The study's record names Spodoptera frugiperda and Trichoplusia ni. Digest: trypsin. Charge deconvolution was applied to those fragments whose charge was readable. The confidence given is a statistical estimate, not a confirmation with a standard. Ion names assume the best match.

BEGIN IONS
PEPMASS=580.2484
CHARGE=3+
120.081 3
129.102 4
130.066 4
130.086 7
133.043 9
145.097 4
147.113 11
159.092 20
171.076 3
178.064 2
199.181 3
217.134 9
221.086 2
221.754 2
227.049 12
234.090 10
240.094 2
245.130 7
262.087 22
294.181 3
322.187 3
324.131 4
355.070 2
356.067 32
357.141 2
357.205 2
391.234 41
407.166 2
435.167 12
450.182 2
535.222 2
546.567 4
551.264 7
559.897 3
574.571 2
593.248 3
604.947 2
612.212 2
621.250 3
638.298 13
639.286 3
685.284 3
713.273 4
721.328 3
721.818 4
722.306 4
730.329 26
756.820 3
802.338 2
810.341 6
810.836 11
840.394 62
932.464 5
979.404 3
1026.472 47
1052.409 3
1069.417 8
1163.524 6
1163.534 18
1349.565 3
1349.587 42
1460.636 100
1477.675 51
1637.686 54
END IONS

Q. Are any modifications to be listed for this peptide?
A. Yes, report carbamidomethylation on C2 and carbamidomethylation on C11.

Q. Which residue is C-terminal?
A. Lysine, i.e. K.

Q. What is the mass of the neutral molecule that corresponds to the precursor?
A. By the relation M = (m/z − 1.00728) × 3, M is 1737.723 Da.

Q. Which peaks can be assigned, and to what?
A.
1460.636	y12-NH3
840.394	y7
1637.686	y13
1477.675	y12
1026.472	y8
1349.587	y11
391.234	y3
730.329	y12-H2O(2+)
262.087	b2
159.092	W immonium
1163.534	y9
638.298	y5
810.836	y13-NH3(2+)
147.113	y1
234.090	a2
133.043	C(cam) immonium
217.134	int PF-CO
551.264	y4
130.086	y1-NH3
245.130	int PF
810.341	y13-H2O(2+)
129.102	y1-H2O
713.273	b6
546.567	y13(3+)
722.306	y6-NH3
324.131	int GEH
294.181	y2
120.081	F immonium
721.328	y6-H2O
574.571	p-NH3(3+)
357.141	b6(2+)
450.182	b7(2+)

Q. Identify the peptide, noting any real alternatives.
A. TC(cam)QGEHWTTSC(cam)PFK
Confidence: 0.99